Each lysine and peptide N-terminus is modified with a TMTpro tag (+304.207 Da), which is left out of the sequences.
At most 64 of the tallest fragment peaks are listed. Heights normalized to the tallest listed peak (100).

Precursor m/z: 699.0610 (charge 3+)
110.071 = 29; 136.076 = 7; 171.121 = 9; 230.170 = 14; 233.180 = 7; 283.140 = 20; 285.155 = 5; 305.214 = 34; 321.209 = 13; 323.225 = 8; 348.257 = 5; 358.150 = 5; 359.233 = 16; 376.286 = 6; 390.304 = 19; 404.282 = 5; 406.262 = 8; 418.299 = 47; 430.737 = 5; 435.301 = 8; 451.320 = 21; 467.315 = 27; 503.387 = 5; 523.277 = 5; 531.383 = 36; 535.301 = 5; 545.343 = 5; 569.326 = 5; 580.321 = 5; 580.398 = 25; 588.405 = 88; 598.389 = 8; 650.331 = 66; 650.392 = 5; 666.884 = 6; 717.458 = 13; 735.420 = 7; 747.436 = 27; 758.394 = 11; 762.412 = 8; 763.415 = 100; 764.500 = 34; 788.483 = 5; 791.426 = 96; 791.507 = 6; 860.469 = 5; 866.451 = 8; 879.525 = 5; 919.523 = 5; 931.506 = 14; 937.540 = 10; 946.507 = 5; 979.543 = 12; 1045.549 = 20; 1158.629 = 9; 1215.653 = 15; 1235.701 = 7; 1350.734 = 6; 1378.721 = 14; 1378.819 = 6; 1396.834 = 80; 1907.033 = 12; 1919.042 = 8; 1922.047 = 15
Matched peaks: no ion series assigned
Sequence: no confident match

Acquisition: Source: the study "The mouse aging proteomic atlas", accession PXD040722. The sample was obtained from Mus musculus. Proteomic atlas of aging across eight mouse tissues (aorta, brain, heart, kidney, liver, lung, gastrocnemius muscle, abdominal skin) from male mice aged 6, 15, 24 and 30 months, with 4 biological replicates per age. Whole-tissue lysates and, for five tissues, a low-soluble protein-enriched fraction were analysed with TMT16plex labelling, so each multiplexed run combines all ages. Recorded for this sample: strain: C57BL/6J; genotype: wild type; mixed in run: ages 6, 15, 24 and 30 months. The enzyme used for digestion was trypsin. These spectra were measured on Orbitrap Fusion Lumos.